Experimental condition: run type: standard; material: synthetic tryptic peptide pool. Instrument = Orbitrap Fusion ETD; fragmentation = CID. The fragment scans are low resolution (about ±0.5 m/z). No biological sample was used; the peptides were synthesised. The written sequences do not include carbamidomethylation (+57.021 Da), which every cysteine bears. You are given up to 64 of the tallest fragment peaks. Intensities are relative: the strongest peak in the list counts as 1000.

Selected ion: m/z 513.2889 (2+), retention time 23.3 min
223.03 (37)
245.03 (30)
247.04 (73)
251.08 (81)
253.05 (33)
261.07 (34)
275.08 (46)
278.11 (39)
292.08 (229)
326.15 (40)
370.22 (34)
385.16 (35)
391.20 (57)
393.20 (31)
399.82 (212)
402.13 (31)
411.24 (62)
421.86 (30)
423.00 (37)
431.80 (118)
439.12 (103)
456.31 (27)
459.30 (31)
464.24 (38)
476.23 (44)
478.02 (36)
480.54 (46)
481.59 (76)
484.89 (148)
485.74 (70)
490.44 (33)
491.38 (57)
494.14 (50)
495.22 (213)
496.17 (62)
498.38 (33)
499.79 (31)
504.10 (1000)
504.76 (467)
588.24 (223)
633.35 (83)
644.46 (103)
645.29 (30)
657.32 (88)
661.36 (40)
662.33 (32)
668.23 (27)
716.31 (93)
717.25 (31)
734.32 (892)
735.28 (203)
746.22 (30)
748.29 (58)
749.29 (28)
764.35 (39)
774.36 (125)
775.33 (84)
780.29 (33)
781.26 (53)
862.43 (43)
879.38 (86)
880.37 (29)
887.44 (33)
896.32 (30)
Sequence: YKTEIIMK
Confidence: 0.99
Mods: none
Formula: C47H80N10O13S
Precursor error: +0.5 ppm
Intensity explained: 32%
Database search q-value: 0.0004
Precursor neutral mass: 1024.563 Da
Cleavage: one end was not made by the enzyme
Residues whose order the peaks leave open: E4-I5
Annotation: 261.07 y(2)-17, 275.08 b(2)-17, 278.11 y(2), 292.08 b(2), 391.20 y(3), 393.20 b(3), 431.80 y(7)^2, 633.35 y(5), 716.31 y(6)-18, 734.32 y(6), 735.28 y(6) 13C, 748.29 b(6), 749.29 b(6) 13C, 879.38 b(7), 880.37 b(7) 13C